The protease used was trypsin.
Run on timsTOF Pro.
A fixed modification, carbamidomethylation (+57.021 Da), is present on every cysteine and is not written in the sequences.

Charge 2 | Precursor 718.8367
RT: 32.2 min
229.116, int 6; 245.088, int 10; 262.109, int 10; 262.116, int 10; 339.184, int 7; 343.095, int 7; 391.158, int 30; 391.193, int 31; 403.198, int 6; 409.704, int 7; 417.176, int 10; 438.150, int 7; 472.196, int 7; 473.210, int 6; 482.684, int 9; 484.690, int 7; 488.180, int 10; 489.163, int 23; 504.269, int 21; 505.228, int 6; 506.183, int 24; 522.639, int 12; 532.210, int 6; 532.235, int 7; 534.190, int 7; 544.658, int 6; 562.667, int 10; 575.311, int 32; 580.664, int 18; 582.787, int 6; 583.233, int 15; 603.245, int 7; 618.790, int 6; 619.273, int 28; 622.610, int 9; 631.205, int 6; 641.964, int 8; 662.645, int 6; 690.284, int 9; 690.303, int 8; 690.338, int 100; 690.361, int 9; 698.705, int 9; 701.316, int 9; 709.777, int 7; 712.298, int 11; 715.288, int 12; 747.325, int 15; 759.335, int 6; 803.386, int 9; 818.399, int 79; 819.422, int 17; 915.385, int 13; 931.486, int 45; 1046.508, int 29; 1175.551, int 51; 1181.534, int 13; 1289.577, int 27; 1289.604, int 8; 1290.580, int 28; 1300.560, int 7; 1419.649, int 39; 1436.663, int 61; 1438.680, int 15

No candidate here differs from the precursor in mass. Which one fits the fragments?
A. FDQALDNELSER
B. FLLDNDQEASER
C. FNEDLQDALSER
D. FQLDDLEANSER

The answer is C. The matched b and y ions number 6 for A, 3 for B, 15 for C and 6 for D.

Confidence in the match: secure
Peak annotations: int(DL) 229.116 | b2-NH3 245.088 | b2 262.116 | b3 391.158 | y3 391.193 | y7^2+ 409.704 | b4-H2O 488.180 | b4-NH3 489.163 | y4 504.269 | b4 506.183 | y5 575.311 | b5 619.273 | y6 690.338 | b6 747.325 | y7 818.399 | b8-H2O 915.385 | y8 931.486 | y9 1046.508 | y10 1175.551 | y11 1289.604 | p 1436.663